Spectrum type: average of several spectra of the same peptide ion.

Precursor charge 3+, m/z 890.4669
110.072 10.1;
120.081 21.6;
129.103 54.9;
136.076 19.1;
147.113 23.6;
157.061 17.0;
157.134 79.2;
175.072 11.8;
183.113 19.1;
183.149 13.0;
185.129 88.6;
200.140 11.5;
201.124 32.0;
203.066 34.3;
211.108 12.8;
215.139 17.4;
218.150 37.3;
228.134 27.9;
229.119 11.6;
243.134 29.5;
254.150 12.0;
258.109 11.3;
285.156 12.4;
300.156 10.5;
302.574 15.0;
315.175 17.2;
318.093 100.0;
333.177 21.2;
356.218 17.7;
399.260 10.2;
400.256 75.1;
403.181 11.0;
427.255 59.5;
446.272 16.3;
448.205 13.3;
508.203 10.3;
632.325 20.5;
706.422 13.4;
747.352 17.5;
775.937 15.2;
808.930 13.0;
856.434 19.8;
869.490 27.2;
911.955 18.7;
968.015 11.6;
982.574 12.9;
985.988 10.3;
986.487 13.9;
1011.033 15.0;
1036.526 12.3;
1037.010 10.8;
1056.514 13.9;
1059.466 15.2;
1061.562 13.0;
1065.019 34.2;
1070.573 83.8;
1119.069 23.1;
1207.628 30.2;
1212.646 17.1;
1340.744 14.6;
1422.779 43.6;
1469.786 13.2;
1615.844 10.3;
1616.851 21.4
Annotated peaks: 147.11 is y(1) +K | 400.26 is y(4) +PGV | 1212.65 is y(12) | 1422.78 is y(14) +PI | 775.94 is y(15)^2 +K | 229.12 is b(2) +LN[Deamidated] | 129.10 is y(1)-18 | 211.11 is b(2)-18 | 201.12 is a(2) | 120.08 is imm(F) | 136.08 is imm(Y)
Sequences that fit:
1. LN[Deamidated]GEALEEYVKPIGGGYFFALPGVK (confidence 90%)
Theoretical neutral mass: 2668.3789 Da; Explained intensity: 21%; Bonds covered: 6 of 24; Protein: Deferrochelatase (efeB, P31545); Protein's organism: Escherichia coli

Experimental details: Biological source: Escherichia coli. These are HCD spectra.